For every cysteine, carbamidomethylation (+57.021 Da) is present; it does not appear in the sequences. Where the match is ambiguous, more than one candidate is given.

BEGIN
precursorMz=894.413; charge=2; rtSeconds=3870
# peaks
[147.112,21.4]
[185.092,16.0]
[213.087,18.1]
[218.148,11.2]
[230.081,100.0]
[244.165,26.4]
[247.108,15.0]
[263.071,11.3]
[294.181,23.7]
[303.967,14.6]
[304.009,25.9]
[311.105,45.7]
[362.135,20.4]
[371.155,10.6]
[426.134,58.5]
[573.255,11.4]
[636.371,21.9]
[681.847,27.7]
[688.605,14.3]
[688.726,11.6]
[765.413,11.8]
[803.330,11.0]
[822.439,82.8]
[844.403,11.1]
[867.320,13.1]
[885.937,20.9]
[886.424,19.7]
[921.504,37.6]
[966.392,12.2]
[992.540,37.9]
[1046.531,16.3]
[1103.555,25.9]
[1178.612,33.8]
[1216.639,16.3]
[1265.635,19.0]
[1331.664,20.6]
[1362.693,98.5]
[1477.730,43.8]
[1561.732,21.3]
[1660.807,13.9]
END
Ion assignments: 147.112 [y1], 185.092 [int. PS], 213.087 [int. DP], 247.108 [b2-CH4SO], 263.071 [int. M(ox)D], 294.181 [y2], 311.105 [b2], 362.135 [b3-CH4SO], 371.155 [int. PSGE], 426.134 [b3], 636.371 [y5], 681.847 [y13++], 765.413 [y6], 822.439 [y7], 867.320 [b8], 921.504 [y8], 966.392 [b9], 992.540 [y9], 1178.612 [y11], 1265.635 [y12], 1362.693 [y13], 1477.730 [y14]
First choice: YM(ox)DPSGEAVGETLQFK
Match confidence: 0.99
Close rivals: nothing close
Calculated mass: 1786.8084 Da
Intensity explained: 63%
Bond coverage: 11 of 15
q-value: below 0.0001
Taxon: Bos taurus
Residues whose order the peaks leave open: Y1-M2, G6-E7, T12-Q14
Probably mixed in: KVDDDLGTIENLEEAK, 2+, precursor 894.95. Ions: 218.148 [y2], 573.255 [b5], 844.403 [b8], 1046.531 [y9], 1103.555 [y10], 1216.639 [y11], 1331.664 [y12], 1561.732 [y14]

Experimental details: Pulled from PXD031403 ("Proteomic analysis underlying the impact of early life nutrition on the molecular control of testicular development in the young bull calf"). The sample originates from Bos taurus. The sample: material: testes parenchyma. For digestion, trypsin was used. Instrument: Q Exactive, HCD.